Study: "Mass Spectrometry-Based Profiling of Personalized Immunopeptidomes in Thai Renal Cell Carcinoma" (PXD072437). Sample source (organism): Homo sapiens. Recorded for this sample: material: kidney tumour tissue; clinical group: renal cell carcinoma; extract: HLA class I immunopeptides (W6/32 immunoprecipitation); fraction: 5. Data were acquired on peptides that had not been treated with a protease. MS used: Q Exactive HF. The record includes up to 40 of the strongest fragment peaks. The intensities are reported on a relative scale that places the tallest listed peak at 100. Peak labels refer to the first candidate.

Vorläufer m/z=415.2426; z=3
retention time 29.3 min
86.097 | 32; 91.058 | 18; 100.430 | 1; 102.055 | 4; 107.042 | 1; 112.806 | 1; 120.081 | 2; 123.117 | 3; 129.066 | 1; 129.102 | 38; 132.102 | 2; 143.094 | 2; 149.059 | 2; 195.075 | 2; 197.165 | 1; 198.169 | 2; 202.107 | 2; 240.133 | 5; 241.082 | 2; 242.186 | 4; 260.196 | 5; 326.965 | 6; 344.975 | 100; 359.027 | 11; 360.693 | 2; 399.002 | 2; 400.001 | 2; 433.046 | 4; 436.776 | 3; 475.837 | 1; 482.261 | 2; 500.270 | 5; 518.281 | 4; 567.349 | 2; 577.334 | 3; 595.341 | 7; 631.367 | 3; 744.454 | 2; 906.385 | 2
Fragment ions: 132.102 (y1 +L) | 260.196 (y2 +K) | 518.281 (y4 +EE) | 631.367 (y5 +L) | 744.454 (y6 +L) | 436.776 (y7^2+ +K) | 500.270 (b4) | 242.186 (y2-H2O) | 241.082 (b2-H2O) | 482.261 (b4-H2O) | 595.341 (b5-H2O) | 102.055 (a1) | 86.097 (immonium L/I)
Ranked matches: {"EELKLLEEKL": "toss-up", "EEIKLLEEKL": "toss-up"}